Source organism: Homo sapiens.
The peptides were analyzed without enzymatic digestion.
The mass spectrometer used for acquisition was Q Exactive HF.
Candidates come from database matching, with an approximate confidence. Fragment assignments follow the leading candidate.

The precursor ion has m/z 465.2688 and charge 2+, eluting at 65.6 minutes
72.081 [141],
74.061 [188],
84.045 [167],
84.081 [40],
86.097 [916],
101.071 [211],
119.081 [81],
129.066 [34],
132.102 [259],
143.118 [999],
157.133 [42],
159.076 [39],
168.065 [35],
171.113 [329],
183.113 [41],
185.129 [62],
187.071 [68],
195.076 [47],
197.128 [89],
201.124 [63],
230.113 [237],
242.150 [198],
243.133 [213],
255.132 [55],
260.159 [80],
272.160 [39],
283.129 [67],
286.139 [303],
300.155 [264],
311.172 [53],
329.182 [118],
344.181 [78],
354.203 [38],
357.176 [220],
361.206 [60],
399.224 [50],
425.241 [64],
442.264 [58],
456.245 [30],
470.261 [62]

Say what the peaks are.
72.08 = V immonium, 74.06 = T immonium, 84.05 = Q-NH3 immonium, 86.10 = L/I immonium, 101.07 = Q immonium, 132.10 = y1, 143.12 = a2, 157.13 = int. AI-CO, 159.08 = int. DA-CO, 171.11 = b2, 183.11 = int. VT-H2O, 185.13 = int. AI, 187.07 = int. DA, 201.12 = int. VT, 230.11 = int. TQ, 242.15 = y2-H2O, 243.13 = y2-NH3, 260.16 = y2, 286.14 = b3, 300.16 = int. LDA, 329.18 = a4, 344.18 = y3-NH3, 357.18 = b4, 361.21 = y3, 399.22 = int. DAIV, 442.26 = y4-H2O, 470.26 = b5

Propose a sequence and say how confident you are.
1. GLDAIVTQL - 0.99

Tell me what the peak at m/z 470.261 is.
The ion at m/z 470.261 is b5, corresponding to the first 5 residues (GLDAI), charge 1+.

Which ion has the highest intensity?
What appears at m/z 143.118 is a2, namely the first 2 residues (GL), charge 1+, minus CO.